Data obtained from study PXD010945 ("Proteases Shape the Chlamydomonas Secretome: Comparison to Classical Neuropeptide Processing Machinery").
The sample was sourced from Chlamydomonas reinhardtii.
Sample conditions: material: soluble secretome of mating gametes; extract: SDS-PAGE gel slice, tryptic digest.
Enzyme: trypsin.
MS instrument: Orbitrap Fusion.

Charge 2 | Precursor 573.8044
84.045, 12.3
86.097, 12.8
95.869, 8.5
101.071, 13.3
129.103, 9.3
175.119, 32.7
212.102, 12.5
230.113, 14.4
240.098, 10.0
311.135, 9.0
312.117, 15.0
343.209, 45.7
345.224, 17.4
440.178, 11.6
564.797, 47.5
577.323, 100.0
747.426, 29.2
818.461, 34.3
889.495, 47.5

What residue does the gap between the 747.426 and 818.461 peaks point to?
With a residue mass of 71.037, alanine (A) matches the gap of 71.035.

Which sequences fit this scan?
1. QEAAGLPHPAR - secure, 99%

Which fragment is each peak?
84.045 (immonium E-H2O); 86.097 (immonium L/I); 101.071 (a1); 175.119 (y1); 230.113 (a2); 240.098 (b2-H2O); 311.135 (b3-H2O); 312.117 (b3-NH3); 343.209 (y3); 440.178 (b5-NH3); 564.797 (prec-H2O++); 577.323 (y5); 747.426 (y7); 818.461 (y8); 889.495 (y9)

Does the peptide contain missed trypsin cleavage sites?
No site was missed.

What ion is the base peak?
Peak at m/z 577.323, assigned y5: the last 5 residues (PHPAR), charge 1+.